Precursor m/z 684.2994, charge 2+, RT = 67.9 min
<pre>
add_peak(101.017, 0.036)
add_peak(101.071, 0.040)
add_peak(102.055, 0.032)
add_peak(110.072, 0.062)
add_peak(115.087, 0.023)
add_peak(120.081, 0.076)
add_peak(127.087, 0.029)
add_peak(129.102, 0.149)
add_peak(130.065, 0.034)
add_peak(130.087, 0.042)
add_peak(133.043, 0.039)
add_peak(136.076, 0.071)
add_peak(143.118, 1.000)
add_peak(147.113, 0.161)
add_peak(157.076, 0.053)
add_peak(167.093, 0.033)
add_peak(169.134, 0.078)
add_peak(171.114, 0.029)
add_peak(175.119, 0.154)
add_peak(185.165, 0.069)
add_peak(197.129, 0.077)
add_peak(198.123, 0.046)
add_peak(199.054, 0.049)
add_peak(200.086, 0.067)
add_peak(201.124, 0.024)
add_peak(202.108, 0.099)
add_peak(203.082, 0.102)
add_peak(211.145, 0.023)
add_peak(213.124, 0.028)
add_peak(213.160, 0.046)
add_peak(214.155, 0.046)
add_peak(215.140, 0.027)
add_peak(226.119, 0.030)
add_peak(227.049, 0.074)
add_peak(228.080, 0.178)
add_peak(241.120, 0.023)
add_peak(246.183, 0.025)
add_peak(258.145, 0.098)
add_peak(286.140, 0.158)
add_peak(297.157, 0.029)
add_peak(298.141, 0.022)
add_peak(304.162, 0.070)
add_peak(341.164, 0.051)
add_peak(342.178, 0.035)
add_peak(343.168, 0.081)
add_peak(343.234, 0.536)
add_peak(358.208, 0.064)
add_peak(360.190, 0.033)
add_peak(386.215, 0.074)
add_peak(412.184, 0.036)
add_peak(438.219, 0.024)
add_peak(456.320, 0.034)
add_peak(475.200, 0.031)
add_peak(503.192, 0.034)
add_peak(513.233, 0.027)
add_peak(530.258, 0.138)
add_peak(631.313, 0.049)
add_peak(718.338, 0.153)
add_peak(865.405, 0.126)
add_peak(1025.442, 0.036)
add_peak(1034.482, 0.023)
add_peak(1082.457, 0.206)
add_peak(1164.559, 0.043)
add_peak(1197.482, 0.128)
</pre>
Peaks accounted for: {"175.119": "y1 +R", "304.162": "y2 +E", "530.258": "y4 +PE", "718.338": "y6 +ST", "865.405": "y7 +F", "1025.442": "y8 +C(cam)", "1082.457": "y9 +G", "1197.482": "y10 +D", "171.114": "b1 +(cam)-L", "286.140": "b2 +D", "503.192": "b4 +GC(cam)", "513.233": "y4-NH3", "143.118": "a1", "258.145": "a2", "475.200": "a4", "102.055": "E immonium", "120.081": "F immonium", "133.043": "C(cam) immonium"}
Interpretation: (cam)-LDGC(cam)FSTPEER
Reliability: 0.85
Runners-up: something else - 0.15
Formula: C56H86N16O22S
Monoisotopic mass: 1366.5823 Da
Precursor error: +1.4 ppm
Explained intensity: 46%
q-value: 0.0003
Residues whose order the peaks leave open: S6-T7, P8-E9

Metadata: Sampled organism(s): Homo sapiens. Cleaved with trypsin. Instrument and fragmentation method: Q Exactive, HCD.